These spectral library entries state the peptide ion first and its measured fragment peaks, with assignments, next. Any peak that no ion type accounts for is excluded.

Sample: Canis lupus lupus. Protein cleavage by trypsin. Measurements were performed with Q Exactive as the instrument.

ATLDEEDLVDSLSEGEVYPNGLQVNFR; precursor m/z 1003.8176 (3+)
(212.102 32) internal PN
(217.081 33) internal SE
(268.165 27) b3-H2O
(274.102 34) internal SEG
(286.139 28) internal GEV
(322.187 28) y2
(401.202 36) b4
(403.142 30) internal SEGE
(436.229 76) y3
(512.235 26) b5-H2O
(522.782 223) y9 2+
(530.243 27) b5
(535.297 66) y4
(604.313 106) y10 2+
(659.284 31) b6
(663.356 103) y5
(756.303 35) b7-H2O
(774.314 65) b7
(776.440 33) y6
(833.462 133) y7
(869.383 58) b8-H2O
(887.397 81) b8
(947.505 93) y8
(968.452 57) b9-H2O
(986.464 88) b9
(1027.534 65) y9-NH3
(1044.556 999) y9
(1101.498 31) b10
(1170.516 43) b11-H2O
(1188.520 39) b11
(1190.592 31) y10-NH3
(1207.619 372) y10
(1283.597 40) b12-H2O
(1306.689 88) y11
(1492.747 54) y13
(1703.754 25) b16
Posterior probability: 99%